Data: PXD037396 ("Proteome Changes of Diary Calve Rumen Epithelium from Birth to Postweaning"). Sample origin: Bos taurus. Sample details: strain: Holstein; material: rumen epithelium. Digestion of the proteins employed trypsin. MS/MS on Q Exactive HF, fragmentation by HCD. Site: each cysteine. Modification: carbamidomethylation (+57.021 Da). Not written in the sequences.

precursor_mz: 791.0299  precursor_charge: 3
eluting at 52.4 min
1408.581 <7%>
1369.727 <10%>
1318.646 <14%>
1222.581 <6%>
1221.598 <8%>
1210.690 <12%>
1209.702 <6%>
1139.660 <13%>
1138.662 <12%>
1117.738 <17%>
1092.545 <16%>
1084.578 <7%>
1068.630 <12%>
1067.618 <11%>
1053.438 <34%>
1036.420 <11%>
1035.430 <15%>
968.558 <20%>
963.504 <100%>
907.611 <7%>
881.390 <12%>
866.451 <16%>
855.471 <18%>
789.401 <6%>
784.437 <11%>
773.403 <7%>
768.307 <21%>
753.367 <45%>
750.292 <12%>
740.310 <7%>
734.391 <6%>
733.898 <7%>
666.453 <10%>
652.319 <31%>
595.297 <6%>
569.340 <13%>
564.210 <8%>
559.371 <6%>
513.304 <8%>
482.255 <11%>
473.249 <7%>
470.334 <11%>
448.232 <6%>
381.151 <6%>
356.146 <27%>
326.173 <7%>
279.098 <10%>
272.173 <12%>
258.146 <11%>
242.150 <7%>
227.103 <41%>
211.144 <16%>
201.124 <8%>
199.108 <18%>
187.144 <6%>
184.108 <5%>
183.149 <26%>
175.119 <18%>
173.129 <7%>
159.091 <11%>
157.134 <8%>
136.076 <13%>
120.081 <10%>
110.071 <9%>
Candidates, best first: {"EGGHSNWLGDPEEPLTGFSWR": "near certain, 99%"}
Formula: C106H147N29O34; Theoretical neutral mass: 2370.0665 Da; Explained intensity: 63%; Source protein: Atlastin GTPase 3 (ATL3, A0AAA9TZB6); Taxon: Bos taurus
Fragment assignments: 963.50: y8+ | 753.37: y6+ | 227.10: internal PE | 1053.44: b10+ | 652.32: y5+ | 356.15: internal PEE | 183.15: internal PL-CO | 768.31: b7+ | 199.11: internal PE-CO | 175.12: y1+ | 866.45: y7+ | 1092.55: y9+ | 211.14: internal PL | 1035.43: b10-H2O+ | 1318.65: y11+ | 881.39: b8+ | 750.29: b7-H2O+ | 482.26: y8++ | 1036.42: b10-NH3+ | 159.09: imm(W) | 120.08: imm(F) | 110.07: imm(H) | 1221.60: y10+ | 564.21: b6-H2O+ | 740.31: a7+ | 473.25: y8-H2O++ | 1408.58: b13+ | 595.30: y4+ | 381.15: b4+ | 448.23: y3+